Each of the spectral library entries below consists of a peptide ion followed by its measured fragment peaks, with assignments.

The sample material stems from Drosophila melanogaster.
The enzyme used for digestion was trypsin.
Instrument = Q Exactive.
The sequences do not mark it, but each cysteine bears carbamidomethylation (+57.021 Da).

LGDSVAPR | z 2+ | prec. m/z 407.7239
101.071 3
129.102 18
130.086 7
131.082 40
136.076 18
141.065 2
143.117 8 a2
147.113 13
158.092 3 y1-NH3
159.077 10
169.096 2
171.113 14 b2
175.119 9 y1
183.112 13
186.088 3
192.102 3
195.088 2
200.139 6
201.123 3
211.107 12
228.134 18
232.112 3
237.123 3
239.150 2
240.098 3
240.134 5
243.133 2
254.150 7
257.160 7
258.109 3
258.144 15 a3
272.171 6 y2
275.171 11
282.145 6
286.140 2 b3
299.171 10
310.175 4
326.181 3 y3-NH3
343.208 19 y3
367.233 6
369.175 3
386.204 20
404.212 12
426.224 2
428.216 3
442.278 6 y4
509.283 11
517.299 13
529.310 34 y5
538.303 4
588.335 35
621.346 5
644.334 13 y6
645.337 32
649.356 3
653.330 3
654.333 21
684.349 7
685.345 17
693.658 2
701.358 23 y7
702.365 100
725.376 3
885.551 10
Confidence in the match: 99%

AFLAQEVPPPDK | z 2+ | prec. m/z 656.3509
101.071 3 Imm-Q
120.081 17 Imm-F
126.055 2
129.102 2 y1-H2O
130.086 1 y1-NH3
136.076 2
147.113 3 y1
157.134 2 int. LA-CO
185.128 2 int. LA
191.118 24 a2
195.113 3 int. PP
200.103 4 int. AQ
219.112 35 b2
233.164 1 int. FL-CO
258.109 2 int. QE
261.160 1 int. FL
262.139 2 y2
287.175 2
313.186 2 int. LAQ
328.150 6
329.146 3 int. AQE
332.197 18 b3
357.175 2 int. QEV
359.192 11 y3
403.235 4 b4
407.191 5 int. PPPD
425.201 6
438.235 3 y4-H2O
455.737 1
456.245 29 y4
514.276 1
531.288 2 b5
535.284 7 y5-H2O
553.297 100 y5
652.365 9 y6
660.330 2 b6
781.405 8 y7
892.449 6 y8-NH3
893.434 1
909.464 11 y8
980.508 17 y9
1093.577 7 y10
1114.594 2
1177.927 1
Confidence in the match: 99%

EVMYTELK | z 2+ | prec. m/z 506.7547
101.070 13
102.055 13 a1
104.053 70 Imm-M
110.072 55
120.081 78
126.055 18
128.107 54
130.086 19 y1-NH3
133.043 18
136.076 100 Imm-Y
143.117 12
144.065 8
147.113 36 y1
153.066 21
155.118 16
158.092 8
165.102 14
171.076 25
173.129 8
175.119 68
180.101 49
183.113 67
193.133 17
201.123 75 a2
211.107 21 b2-H2O
211.145 9
217.136 12
229.118 13 b2
231.096 9
257.196 73
260.196 50 y2
261.972 11
267.115 17
282.108 9
285.127 10
303.137 7
312.179 9
322.186 8
342.146 11 b3-H2O
371.227 12 y3-H2O
376.150 9
389.239 8 y3
391.700 9
449.233 30
490.286 56 y4
525.195 8
526.748 26
531.252 19
582.270 8
591.275 7
595.252 19
607.304 14
612.298 12
635.333 10 y5-H2O
644.332 43
653.351 61 y5
708.334 39
727.365 9
767.363 28 y6-NH3
772.426 19
784.385 39 y6
785.396 68
812.416 24
941.450 15
Confidence in the match: 99%

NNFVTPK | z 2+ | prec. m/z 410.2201
102.055 3
110.072 24
115.087 16
120.081 16 Imm-F
129.102 34 y1-H2O
130.086 16 y1-NH3
143.082 10
143.118 3
147.112 22 y1
155.081 2
159.113 6
167.045 3
171.112 3
173.091 3
175.119 11
183.112 2
184.072 13
195.040 5
201.087 4
201.122 4
204.135 3
212.067 8 b2-NH3
217.134 14
226.156 8 y2-H2O
229.094 10 b2
244.165 43 y2
245.128 2
246.180 6
272.101 3
300.099 2
301.187 5
303.176 12
314.114 3
336.172 6
342.110 7
345.214 24 y3
347.178 2
363.675 2
372.192 2
390.200 2
391.712 2
404.220 3
413.180 8
426.271 8 y4-H2O
432.219 24
444.282 11 y4
505.767 2
550.287 3
579.287 51
591.350 12 y5
632.340 3
634.287 2
651.302 3
657.356 3
676.333 100
698.349 4
709.377 4
715.372 4
716.755 2
722.207 2
722.343 2
785.383 5
806.731 2
1035.580 4
Confidence in the match: 99%

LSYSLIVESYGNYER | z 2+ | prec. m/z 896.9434
136.076 30 Imm-Y
175.120 8 y1
185.128 6
213.905 5
251.104 8 int. SY
259.170 5
314.208 6 int. SLI
346.179 8 b3-H2O
364.186 8 b3
365.219 6
415.199 5
423.218 5
433.208 23 b4-H2O
451.220 7 b4
528.280 14
546.287 14 b5-H2O
565.308 6
638.279 9 y5
681.368 6
744.317 7
801.353 10 y6
888.376 41 y7
889.394 14
1017.431 80 y8
1116.495 100 y9
1229.589 57 y10
1230.556 38
1410.213 10
1696.482 11
Confidence in the match: 99%